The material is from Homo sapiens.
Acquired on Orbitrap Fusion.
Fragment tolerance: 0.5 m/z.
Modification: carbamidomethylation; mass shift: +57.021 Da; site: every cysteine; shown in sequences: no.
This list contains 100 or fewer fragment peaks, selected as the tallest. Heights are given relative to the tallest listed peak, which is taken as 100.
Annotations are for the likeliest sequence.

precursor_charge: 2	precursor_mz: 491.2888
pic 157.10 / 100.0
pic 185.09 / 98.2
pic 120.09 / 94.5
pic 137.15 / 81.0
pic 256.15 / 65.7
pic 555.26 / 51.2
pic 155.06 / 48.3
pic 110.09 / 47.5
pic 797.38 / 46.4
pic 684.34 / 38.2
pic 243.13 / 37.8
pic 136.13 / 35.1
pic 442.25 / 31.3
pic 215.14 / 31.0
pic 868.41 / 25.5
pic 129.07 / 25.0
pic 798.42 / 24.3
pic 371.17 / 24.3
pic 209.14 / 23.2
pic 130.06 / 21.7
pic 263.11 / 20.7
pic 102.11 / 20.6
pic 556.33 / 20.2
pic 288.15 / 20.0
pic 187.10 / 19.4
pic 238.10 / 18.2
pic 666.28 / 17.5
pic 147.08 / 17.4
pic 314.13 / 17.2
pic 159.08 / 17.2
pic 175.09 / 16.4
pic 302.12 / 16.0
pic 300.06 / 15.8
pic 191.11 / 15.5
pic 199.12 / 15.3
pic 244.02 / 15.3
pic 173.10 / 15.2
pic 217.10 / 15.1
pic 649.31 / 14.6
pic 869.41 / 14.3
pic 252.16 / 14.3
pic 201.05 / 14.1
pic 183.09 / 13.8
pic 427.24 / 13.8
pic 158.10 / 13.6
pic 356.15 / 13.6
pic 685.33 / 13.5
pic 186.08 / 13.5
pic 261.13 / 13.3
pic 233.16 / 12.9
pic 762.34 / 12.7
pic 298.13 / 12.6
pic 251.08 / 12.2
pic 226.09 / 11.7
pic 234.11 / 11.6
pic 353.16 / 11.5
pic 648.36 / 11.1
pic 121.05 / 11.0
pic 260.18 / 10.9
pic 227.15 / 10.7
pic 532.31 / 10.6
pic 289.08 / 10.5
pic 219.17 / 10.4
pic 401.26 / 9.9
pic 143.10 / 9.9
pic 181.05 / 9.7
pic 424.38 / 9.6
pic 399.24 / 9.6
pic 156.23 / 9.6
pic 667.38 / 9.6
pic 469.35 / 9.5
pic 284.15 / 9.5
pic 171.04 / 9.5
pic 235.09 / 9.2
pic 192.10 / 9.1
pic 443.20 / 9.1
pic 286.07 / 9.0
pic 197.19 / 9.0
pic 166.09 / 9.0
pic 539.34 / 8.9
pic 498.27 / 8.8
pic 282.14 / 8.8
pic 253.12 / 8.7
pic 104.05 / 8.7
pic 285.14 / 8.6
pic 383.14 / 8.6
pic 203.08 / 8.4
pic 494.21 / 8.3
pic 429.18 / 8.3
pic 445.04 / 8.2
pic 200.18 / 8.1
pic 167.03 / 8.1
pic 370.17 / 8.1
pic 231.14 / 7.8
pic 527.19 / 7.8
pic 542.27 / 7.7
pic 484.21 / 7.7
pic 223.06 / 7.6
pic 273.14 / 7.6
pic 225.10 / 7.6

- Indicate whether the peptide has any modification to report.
  Yes, list a heavy SILAC label on K9.

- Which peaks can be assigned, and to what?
  * 155.06 = y1 +K(+8.01)
* 256.15 = y2 +T
* 371.17 = y3 +D
* 442.25 = y4 +A
* 555.26 = y5 +L
* 684.34 = y6 +E
* 797.38 = y7 +L
* 868.41 = y8 +A
* 185.09 = b2 +LA
* 298.13 = b3 +L
* 427.24 = b4 +E
* 137.15 = y1-18
* 238.10 = y2-18
* 353.16 = y3-18
* 666.28 = y6-18
* 157.10 = a2
* 399.24 = y7^2+ or a4
* 443.20 = y4 isotope
* 556.33 = y5 isotope
* 667.38 = y6-18 isotope
* 685.33 = y6 isotope
* 798.42 = y7 isotope
* 869.41 = y8 isotope

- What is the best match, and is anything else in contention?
  LALELADTK(+8.01) (prob. 0.99)

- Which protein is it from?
  Progesterone-induced-blocking factor 1 (PIBF1, Q8WXW3), residues 243 to 251.